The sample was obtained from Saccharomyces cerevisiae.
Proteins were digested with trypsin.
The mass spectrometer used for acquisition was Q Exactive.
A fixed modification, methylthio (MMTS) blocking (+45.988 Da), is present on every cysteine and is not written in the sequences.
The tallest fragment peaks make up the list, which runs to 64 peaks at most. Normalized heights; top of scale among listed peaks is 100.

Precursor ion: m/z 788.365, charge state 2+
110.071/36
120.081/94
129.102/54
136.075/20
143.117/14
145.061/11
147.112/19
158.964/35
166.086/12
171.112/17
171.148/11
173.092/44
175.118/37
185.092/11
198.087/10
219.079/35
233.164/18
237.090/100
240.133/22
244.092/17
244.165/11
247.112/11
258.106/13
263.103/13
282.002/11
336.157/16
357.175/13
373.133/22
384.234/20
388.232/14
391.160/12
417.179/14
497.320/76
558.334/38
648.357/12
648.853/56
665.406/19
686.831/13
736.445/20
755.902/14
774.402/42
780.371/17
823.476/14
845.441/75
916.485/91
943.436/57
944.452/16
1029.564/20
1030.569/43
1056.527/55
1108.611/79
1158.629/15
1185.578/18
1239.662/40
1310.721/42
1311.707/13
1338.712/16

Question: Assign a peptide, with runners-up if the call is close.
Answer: FDQELYNELCKK - very high

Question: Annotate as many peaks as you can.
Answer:
120.081 → Imm-F
943.436 → y7
1056.527 → y8
129.102 → y1-H2O
136.075 → Imm-Y
147.112 → y1
780.371 → y6
263.103 → b2
391.160 → b3

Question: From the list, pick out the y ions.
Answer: y1, y6, y7 and y8.